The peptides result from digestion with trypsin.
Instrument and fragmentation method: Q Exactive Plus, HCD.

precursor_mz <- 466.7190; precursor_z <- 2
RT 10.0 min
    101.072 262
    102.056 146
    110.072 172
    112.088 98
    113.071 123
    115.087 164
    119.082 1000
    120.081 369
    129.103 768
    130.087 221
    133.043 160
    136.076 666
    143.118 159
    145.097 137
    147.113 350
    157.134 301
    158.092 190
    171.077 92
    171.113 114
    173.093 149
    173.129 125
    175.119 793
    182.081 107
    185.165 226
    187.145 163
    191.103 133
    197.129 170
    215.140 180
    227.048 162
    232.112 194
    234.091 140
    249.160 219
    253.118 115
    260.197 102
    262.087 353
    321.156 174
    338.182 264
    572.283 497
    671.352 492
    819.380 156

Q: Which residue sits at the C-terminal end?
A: That is arginine (R).

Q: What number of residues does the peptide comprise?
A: 7 residues.

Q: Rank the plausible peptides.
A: TC(cam)VAYYR
Match confidence: 99%

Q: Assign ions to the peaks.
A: immonium R-NH3 112.088, immonium C(cam) 133.043, immonium Y 136.076, y1-NH3 158.092, y1 175.119, a2 234.091, b2 262.087, y2-NH3 321.156, y2 338.182, y4 572.283, y5 671.352

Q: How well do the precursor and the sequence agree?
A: Referenced to the computed m/z of 466.7184, the error is +1.3 ppm.

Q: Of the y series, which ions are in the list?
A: y1, y2, y4 and y5.

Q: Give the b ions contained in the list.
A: b2.